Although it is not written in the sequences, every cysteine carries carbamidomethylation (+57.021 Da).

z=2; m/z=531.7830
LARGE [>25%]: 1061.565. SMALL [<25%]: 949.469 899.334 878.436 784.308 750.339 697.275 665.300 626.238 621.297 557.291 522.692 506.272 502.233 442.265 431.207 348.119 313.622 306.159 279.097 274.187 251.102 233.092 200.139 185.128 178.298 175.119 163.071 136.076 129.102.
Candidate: LAKEDPSFR
How sure: very high
Formula: C47H75N13O15
Intensity explained: 25%
Bond coverage: 6 of 8
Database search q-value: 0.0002
Measured neutral mass: 1061.551 Da
Peak annotations: 175.12 y(1)+ | 506.27 y(4)+ | 621.30 y(5)+ | 750.34 y(6)+ | 878.44 y(7)+ | 949.47 y(8)+ | 185.13 b(2)+ | 442.27 b(4)+ | 557.29 b(5)+ | 431.21 y(7)-NH3++

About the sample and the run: The protein sample was treated with trypsin for digestion. The data come from Orbitrap Fusion Lumos. Fragment m/z values are singly charged equivalents where a charge could be assigned, and as recorded otherwise.